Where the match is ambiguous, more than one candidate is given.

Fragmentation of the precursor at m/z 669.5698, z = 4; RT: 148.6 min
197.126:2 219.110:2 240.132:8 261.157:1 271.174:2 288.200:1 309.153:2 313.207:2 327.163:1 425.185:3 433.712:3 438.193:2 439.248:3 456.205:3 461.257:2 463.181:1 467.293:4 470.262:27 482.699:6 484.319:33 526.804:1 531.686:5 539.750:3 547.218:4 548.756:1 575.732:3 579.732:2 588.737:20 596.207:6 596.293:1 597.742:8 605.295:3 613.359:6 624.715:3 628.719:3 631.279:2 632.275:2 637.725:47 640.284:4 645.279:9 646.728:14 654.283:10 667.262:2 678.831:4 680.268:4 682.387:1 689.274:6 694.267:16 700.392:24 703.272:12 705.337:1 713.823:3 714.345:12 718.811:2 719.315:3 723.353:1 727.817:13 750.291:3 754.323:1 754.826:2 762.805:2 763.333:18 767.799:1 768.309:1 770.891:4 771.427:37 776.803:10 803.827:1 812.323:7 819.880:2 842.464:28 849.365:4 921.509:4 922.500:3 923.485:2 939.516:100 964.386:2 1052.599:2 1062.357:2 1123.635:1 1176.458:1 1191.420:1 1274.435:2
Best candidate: RRGS[+79.9663]S[+79.9663]GSVDETLFALPAASEPVIR (confidence 40%); alternatively RRGS[+79.9663]SGS[+79.9663]VDETLFALPAASEPVIR (confidence 30%); alternatively RRGSS[+79.9663]GS[+79.9663]VDETLFALPAASEPVIR (confidence 25%)
Source protein: Reticulon (RTN4, F6UZQ6) | Organism: Macaca mulatta | Observed mass: 2674.250 Da
Annotation for the first candidate: 197.126 int. PV, 219.110 int. FA, 240.132 int. PAA, 261.157 int. LF, 271.174 y2-NH3, 288.200 y2, 313.207 b2, 327.163 int. PAAS, 425.185 b8-H3PO4++, 439.248 b4-H3PO4, 456.205 int. PAASE, 461.257 y9-H2O++, 467.293 y4-NH3, 470.262 y9++, 482.699 b9-H3PO4++, 484.319 y4, 526.804 y10++, 531.686 b9++, 547.218 b10-H3PO4++, 596.207 b10++, 597.742 b11-H3PO4++, 613.359 y5, 637.725 b11-H2O++, 646.728 b11++, 654.283 b12-H3PO4++, 682.387 y6-H2O, 694.267 b12-H2O++, 700.392 y6, 703.272 b12++, 727.817 b13-H3PO4++, 750.291 b7-H3PO4, 763.333 b14-H3PO4++, 767.799 b13-H2O++, 771.427 y7, 776.803 b13++, 812.323 b14++, 819.880 b15-H3PO4++, 842.464 y8, 849.365 b8-H3PO4, 921.509 y9-H2O, 939.516 y9, 964.386 b9-H3PO4, 1052.599 y10, 1062.357 b9, 1123.635 y11, 1274.435 b11-H2O

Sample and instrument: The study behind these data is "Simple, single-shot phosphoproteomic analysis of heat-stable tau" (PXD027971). Species in the dataset: Macaca mulatta and Rattus norvegicus. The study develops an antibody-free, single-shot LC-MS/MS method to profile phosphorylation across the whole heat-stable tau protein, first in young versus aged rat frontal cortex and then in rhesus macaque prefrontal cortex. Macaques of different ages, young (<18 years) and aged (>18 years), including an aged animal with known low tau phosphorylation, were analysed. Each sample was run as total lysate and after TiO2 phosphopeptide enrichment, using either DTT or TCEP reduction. The enzyme used for digestion was trypsin. Analysis was carried out on Q Exactive.